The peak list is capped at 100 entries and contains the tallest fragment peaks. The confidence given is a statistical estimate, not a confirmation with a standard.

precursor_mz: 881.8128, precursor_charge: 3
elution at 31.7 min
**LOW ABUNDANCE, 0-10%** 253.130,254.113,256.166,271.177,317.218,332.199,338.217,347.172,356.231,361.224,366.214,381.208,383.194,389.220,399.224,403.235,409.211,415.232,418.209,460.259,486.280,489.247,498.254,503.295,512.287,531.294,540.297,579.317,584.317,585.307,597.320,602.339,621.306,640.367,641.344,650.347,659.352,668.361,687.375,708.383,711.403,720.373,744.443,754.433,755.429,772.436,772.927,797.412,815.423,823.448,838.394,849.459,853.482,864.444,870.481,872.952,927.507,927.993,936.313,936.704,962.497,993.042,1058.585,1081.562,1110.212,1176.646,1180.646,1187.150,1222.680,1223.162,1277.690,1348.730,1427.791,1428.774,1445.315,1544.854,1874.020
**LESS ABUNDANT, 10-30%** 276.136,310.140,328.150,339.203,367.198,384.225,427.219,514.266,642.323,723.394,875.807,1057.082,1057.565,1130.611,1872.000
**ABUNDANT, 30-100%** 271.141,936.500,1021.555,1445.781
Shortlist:
1. QAAIFAGLPETVPATTLNKVC(cam)GSGLK - 99%
Modified residues: carbamidomethylation on C21 | Theoretical neutral mass: 2642.4102 Da | Error: +2.4 ppm | Bond coverage: 16 of 25 | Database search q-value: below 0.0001 | Protein match: acetyl-CoA C-acetyltransferase (MXAN_3791, Q1D5V0) | Precursor neutral mass: 2642.417 Da
Assigned peaks: 253.130 b3-H2O; 254.113 b3-NH3; 256.166 int(AAI); 271.141 b3; 276.136 int(FAG); 310.140 int(PET-H2O); 317.218 y3; 328.150 int(PET); 332.199 int(AIF); 339.203 int(AGLP); 356.231 a4; 366.214 b4-H2O; 367.198 b4-NH3; 384.225 b4; 389.220 int(IFAG); 403.235 int(AAIF); 427.219 int(PETV); 503.295 a5; 514.266 b5-NH3; 531.294 b5; 584.317 b6-H2O; 585.307 b6-NH3; 621.306 y6; 641.344 b7-H2O; 642.323 b7-NH3; 659.352 b7; 720.373 y7; 723.394 y14++; 744.443 a8; 754.433 b8-H2O; 772.436 b8; 772.927 y15++; 823.448 y16++; 875.807 precursor-H2O+++; 927.993 y18-NH3++; 936.500 y18++; 993.042 y19++; 1021.555 y20++; 1057.082 y21++; 1081.562 b11-H2O; 1130.611 y22++; 1176.646 y11; 1180.646 b12-H2O; 1187.150 y23++; 1222.680 y24++; 1277.690 y12; 1348.730 y13; 1445.781 y14; 1544.854 y15; 1872.000 y18

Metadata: Species: Myxococcus xanthus DK 1622. Recorded for this sample: strain: DK1622 background; material: cells. The enzyme used for digestion was trypsin. Precursors were fragmented using HCD; instrument: Orbitrap Exploris 480.